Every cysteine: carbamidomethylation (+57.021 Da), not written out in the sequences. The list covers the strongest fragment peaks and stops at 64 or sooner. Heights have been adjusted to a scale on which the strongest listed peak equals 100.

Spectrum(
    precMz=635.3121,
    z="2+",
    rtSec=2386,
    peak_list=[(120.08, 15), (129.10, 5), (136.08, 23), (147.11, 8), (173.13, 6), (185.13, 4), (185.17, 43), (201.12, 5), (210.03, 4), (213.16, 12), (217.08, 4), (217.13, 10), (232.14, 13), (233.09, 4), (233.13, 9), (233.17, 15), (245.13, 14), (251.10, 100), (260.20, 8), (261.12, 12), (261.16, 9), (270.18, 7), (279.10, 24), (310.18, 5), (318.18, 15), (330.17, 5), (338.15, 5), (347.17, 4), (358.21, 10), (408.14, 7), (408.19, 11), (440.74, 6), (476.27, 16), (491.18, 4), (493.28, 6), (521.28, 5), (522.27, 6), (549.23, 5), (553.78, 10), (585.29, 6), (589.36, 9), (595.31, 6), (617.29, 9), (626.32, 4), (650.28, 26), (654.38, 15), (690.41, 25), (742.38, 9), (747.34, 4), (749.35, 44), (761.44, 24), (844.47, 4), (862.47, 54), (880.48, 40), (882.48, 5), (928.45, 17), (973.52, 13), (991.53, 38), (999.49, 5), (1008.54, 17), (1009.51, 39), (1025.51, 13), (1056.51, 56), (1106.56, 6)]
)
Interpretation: unassigned
Measured neutral mass: 1268.610 Da

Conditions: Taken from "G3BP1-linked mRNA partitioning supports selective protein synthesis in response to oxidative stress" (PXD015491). The sample was obtained from Homo sapiens. The study asks how the stress granule nucleator G3BP1 partitions mRNAs and proteins under arsenite-induced oxidative stress in prostate cancer PC-3 cells. For proteomics, APEX proximity labelling compared heavy SILAC cells expressing APEX-G3BP1 with light SILAC cells expressing empty APEX vector, with or without arsenite. Biotinylated proteins were pulled down with streptavidin and the light and heavy samples were mixed per run. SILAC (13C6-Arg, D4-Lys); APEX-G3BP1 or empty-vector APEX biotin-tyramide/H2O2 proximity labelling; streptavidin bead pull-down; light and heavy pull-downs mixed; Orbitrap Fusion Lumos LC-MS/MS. Recorded for this sample: strain: PC-3; material: cells; extract: streptavidin pull-down of APEX-biotinylated proteins; silac mix: light empty-vector APEX control and heavy APEX-G3BP1. The digest was prepared with trypsin. Instrument and fragmentation method: Orbitrap Fusion Lumos, HCD.